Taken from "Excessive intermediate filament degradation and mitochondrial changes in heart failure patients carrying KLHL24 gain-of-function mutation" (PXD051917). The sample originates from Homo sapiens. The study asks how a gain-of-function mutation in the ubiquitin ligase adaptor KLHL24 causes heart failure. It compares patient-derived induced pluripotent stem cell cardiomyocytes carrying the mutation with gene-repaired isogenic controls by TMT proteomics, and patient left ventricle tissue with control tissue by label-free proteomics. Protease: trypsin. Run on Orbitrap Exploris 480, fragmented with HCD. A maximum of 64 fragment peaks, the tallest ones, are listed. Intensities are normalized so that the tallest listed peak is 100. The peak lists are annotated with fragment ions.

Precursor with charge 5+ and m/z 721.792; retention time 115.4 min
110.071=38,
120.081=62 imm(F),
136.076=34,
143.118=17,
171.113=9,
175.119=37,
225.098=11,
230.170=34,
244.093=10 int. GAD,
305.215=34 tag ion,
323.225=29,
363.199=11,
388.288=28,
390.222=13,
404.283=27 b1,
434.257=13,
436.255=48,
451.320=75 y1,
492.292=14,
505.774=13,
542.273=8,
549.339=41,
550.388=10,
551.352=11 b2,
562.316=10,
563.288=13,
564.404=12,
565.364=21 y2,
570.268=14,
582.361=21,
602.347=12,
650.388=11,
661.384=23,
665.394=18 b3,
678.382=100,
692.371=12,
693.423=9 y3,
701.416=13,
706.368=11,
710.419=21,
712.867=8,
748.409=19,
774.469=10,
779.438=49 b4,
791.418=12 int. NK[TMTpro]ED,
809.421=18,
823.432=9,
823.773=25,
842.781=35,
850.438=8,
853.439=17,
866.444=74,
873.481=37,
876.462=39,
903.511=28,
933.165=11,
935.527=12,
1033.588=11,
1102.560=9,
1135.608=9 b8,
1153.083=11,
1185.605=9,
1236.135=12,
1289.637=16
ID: [TMTpro]-VFNNIGADLLTGSESENK[TMTpro]EDGLQNK[TMTpro] (confidence 90%)
Modified residues: a TMTpro tag on the N-terminus, a TMTpro tag on K18 and a TMTpro tag on K25
Explained intensity: 23%
Bond coverage: 8 of 24
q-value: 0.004
Organism: Homo sapiens
Stretches of unproven order: I5-D8, L9-L22